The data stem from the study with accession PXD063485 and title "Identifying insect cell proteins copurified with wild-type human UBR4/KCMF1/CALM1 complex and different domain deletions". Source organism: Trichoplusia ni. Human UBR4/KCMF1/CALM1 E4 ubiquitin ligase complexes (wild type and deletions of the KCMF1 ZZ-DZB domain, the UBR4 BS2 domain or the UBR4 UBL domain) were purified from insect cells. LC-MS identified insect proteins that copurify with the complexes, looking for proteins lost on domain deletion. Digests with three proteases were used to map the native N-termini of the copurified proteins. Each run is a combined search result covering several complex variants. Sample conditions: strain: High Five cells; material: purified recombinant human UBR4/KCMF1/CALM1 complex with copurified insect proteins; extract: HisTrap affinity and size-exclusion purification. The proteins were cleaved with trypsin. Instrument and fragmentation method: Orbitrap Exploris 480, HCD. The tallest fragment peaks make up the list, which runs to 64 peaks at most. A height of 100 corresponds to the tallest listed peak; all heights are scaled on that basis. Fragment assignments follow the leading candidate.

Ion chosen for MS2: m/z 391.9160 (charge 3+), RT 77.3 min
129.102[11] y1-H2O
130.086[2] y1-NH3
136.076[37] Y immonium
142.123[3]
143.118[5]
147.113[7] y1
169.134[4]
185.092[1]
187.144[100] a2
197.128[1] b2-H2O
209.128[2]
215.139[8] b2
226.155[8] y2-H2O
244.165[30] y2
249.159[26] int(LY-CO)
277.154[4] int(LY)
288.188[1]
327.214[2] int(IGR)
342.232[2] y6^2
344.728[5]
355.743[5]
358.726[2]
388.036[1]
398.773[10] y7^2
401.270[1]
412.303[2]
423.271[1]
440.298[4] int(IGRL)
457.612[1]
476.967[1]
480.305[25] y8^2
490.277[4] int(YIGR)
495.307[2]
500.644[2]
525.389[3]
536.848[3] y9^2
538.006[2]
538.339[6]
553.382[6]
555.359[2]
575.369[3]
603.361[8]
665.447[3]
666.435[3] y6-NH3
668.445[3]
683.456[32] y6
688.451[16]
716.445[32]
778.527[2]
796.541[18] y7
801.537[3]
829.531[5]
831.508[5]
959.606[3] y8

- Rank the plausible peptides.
  TLYIGRLLPK (0.99)

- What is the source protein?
  Golgi-specific brefeldin A-resistance guanine nucleotide exchange factor 1 (LOC113503891, A0A7E5WNB1), residues 1035 to 1044; it is shared, with other genes numbering 1.

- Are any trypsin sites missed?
  1 missed, following R6.

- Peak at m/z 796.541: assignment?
  Peak at m/z 796.541, assigned y7: the last 7 residues (IGRLLPK), charge 1+.

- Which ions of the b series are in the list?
  b2.